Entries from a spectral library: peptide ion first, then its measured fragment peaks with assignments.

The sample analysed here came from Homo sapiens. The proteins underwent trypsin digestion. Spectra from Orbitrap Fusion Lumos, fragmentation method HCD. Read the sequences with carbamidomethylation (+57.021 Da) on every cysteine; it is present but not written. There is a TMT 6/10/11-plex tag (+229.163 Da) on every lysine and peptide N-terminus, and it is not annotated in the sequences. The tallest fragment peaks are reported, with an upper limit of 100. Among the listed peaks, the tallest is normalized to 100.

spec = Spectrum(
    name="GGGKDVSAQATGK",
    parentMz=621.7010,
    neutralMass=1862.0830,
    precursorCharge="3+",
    peak_list={
    854.487: 100,
    853.984: 72,
    437.263: (59, "b5++"),
    853.481: 42,
    230.170: (40, "tag ion"),
    629.860: (34, "b9++"),
    817.464: 23,
    237.134: 21,
    1006.602: 21,
    990.575: (20, "y8"),
    605.381: (20, "y4"),
    1005.601: 20,
    272.171: 19,
    534.345: (18, "y3"),
    565.832: (17, "b8++"),
    530.313: (17, "b7++"),
    433.297: (17, "y2"),
    376.276: (16, "y1"),
    773.926: 15,
    795.978: 15,
    615.692: (15, "precursor-H2O+++"),
    544.328: 13,
    845.477: 12,
    665.379: (12, "b10++"),
    178.325: 11,
    486.798: (11, "b6++"),
    891.510: (11, "y7"),
    716.409: (11, "y5-NH3"),
    110.071: 11,
    551.834: 10,
    615.364: 10,
    844.974: 10,
    733.441: (9, "y5"),
    220.107: 9,
    804.473: (9, "y6"),
    809.480: 9,
    166.061: 9,
    718.407: 8,
    607.020: 8,
    175.118: 7,
    808.469: 7,
    873.519: (6, "b5"),
    516.319: 6,
    1552.840: 6,
    717.402: 6,
    795.470: 6,
    489.357: 6,
    204.134: 6,
    317.214: 5,
    760.454: 5,
    169.133: 5,
    709.406: 5,
    1004.600: 5,
    715.901: (5, "b11++"),
    753.418: 5,
    830.464: 5,
    972.581: (5, "b6"),
    209.139: 5,
    651.379: 5,
    416.272: (5, "y2-NH3"),
    1550.823: 5,
    287.192: (4, "b1"),
    574.341: 4,
    1548.847: 4,
    141.102: 4,
    1105.603: (4, "y9"),
    695.404: 4,
    831.434: 4,
    1554.838: 4,
    852.984: 4,
    173.150: 4,
    759.935: 4,
    400.231: 4,
    839.477: 3,
    1102.625: 3,
    197.128: 3,
    156.123: 3,
    693.896: 3,
    563.321: 3,
    838.483: 3,
    230.146: 3,
    1103.600: 3,
    248.181: 3,
    186.153: 3,
    789.468: 3,
    401.272: 3,
    1130.636: 3,
    777.428: 3,
    788.947: 3,
    975.528: 3,
    744.905: 3,
    1075.592: 3,
    169.097: 3,
    601.347: 3,
    388.755: 3,
    832.485: 3,
    808.954: 3,
    175.156: 2,
    844.451: 2,
    730.407: 2
}
)
Match confidence: high, 99%

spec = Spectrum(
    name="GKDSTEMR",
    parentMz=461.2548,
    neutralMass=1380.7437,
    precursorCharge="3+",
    peak_list={
    306.160: (100, "y2"),
    538.803: (100, "b6++"),
    613.821: 87,
    613.319: 77,
    380.242: (68, "b3++"),
    524.806: 61,
    175.119: (56, "y1"),
    612.818: 50,
    376.276: 44,
    623.281: (43, "y5"),
    230.170: (43, "tag ion"),
    474.282: (34, "b5++"),
    604.321: (28, "b7++"),
    1069.500: 23,
    605.315: 21,
    158.092: (20, "y1-NH3"),
    1071.516: 20,
    110.071: 19,
    519.230: (16, "y4-NH3"),
    576.797: 15,
    618.412: 15,
    1067.496: 14,
    178.323: 14,
    504.371: 14,
    423.759: (13, "b4++"),
    289.133: (12, "y2-NH3"),
    612.318: 12,
    465.276: (11, "b5-H2O++"),
    921.480: 11,
    650.326: 11,
    1073.512: 11,
    632.317: 10,
    920.472: 10,
    446.582: 10,
    590.322: 9,
    365.195: 9,
    603.348: 9,
    344.250: 8,
    919.468: 8,
    605.808: 8,
    452.269: 7,
    601.382: 7,
    174.070: 7,
    529.801: (7, "b6-H2O++"),
    892.476: 7,
    1052.486: 7,
    455.256: (7, "precursor-H2O+++"),
    591.313: 7,
    377.193: 7,
    738.310: (6, "y6"),
    405.189: 6,
    116.070: 6,
    502.791: 6,
    603.812: 6,
    537.239: 6,
    226.118: 6,
    1051.487: 6,
    1055.500: 6,
    622.334: 5,
    536.254: (5, "y4"),
    516.789: 5,
    1054.486: 5,
    524.304: 5,
    252.109: 5,
    308.732: 5,
    360.558: 5,
    157.109: (5, "y1-H2O"),
    244.176: 5,
    112.087: (5, "Imm-R-NH3"),
    602.355: 4,
    331.734: 4,
    514.361: 4,
    435.205: (4, "y3"),
    337.194: 4,
    115.086: 4,
    186.153: 4,
    471.806: 4,
    234.099: 4,
    257.681: 4,
    1050.506: 4,
    538.305: 4,
    400.166: 4,
    188.160: 4,
    628.820: 4,
    331.244: 4,
    452.761: 4,
    847.433: 4,
    547.812: 4,
    590.810: 4,
    209.091: 4,
    891.472: 4,
    473.785: 4,
    195.087: 4,
    996.469: 4,
    592.324: 4,
    479.815: 4,
    471.306: 4,
    581.320: 4,
    169.061: 3,
    386.259: 3
}
)
Match confidence: high, 99%

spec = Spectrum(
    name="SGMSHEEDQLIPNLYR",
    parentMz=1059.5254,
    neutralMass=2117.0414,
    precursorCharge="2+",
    peak_list={
    662.362: (100, "y5"),
    178.329: 85,
    1016.583: (78, "y8"),
    1102.464: (56, "b8"),
    1051.027: (47, "precursor-NH3++"),
    230.169: (39, "tag ion"),
    175.118: (35, "y1"),
    1344.605: (32, "b10 iso1"),
    1343.604: (31, "b10"),
    645.337: (31, "y5-NH3"),
    592.296: (31, "b4"),
    505.264: (30, "b3"),
    1456.686: (29, "b11"),
    615.766: (29, "b9++"),
    1230.521: (25, "b9"),
    1260.655: (23, "y10"),
    325.186: (22, "int(IPN)"),
    477.268: (22, "a3"),
    729.357: (21, "b5"),
    775.444: (20, "y6"),
    212.102: (19, "int(PN)"),
    701.357: (19, "a5"),
    858.400: (18, "b6"),
    317.201: (17, "b1"),
    374.223: (17, "b2"),
    1390.696: (17, "y11 iso1"),
    672.811: (17, "b10++ iso1"),
    1389.690: (16, "y11"),
    672.304: (16, "b10++"),
    1131.617: (16, "y9"),
    1527.747: 15,
    987.443: (15, "b7"),
    551.736: (13, "b8++"),
    564.301: (11, "a4"),
    451.268: (10, "y3"),
    117.778: 10,
    560.247: 10,
    1051.504: 10,
    1316.623: 10,
    601.767: 10,
    289.208: (10, "a1"),
    999.575: (10, "y8-NH3"),
    117.786: 9,
    889.532: 9,
    1315.647: 9,
    321.157: (8, "y2-NH3"),
    473.325: 8,
    434.239: (7, "y3-NH3"),
    350.778: 7,
    158.092: (7, "y1-NH3"),
    110.071: (6, "Imm-H"),
    156.121: 6,
    117.722: 5,
    173.149: 5,
    116.911: 4,
    123.926: 4,
    110.343: 4
}
)
Match confidence: high, 99%